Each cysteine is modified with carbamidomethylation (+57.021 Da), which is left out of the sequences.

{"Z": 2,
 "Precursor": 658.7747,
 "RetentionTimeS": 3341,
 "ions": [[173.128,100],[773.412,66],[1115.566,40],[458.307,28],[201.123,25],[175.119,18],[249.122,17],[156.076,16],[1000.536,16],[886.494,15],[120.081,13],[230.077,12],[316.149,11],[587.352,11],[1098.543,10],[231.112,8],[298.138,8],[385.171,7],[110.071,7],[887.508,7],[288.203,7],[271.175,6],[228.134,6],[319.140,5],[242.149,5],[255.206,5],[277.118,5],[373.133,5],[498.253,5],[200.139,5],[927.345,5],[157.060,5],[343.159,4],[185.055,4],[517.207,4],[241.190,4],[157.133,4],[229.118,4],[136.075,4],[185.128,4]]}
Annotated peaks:
- 156.076: y1 +H
- 319.140: y2 +Y
- 927.345: y8
- 277.118: b2 +EF
- 249.122: a2
- 110.071: H immonium
- 120.081: F immonium
- 136.075: Y immonium
Ranked matches: {"EFIGDSDFSYH": 0.90}
Elemental formula: C60H77N13O21 | Theoretical neutral mass: 1315.5357 Da | Matched intensity: 14%
Likely co-fragmented peptide: SLDNLDAEGIIR [z=2] - y1 175.119, b2 201.123, y2 288.203, b3 316.149, y4 458.307, y5 587.352, y7 773.412, y8 886.494, y9 1000.536, y10 1115.566

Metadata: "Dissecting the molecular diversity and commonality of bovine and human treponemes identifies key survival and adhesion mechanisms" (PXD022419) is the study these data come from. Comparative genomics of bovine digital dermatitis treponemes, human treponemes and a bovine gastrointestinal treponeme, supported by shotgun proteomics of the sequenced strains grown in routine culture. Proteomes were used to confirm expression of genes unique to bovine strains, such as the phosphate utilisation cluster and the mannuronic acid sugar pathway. Recorded for this sample: material: cell pellet. Protease: trypsin. Recorded on Q Exactive.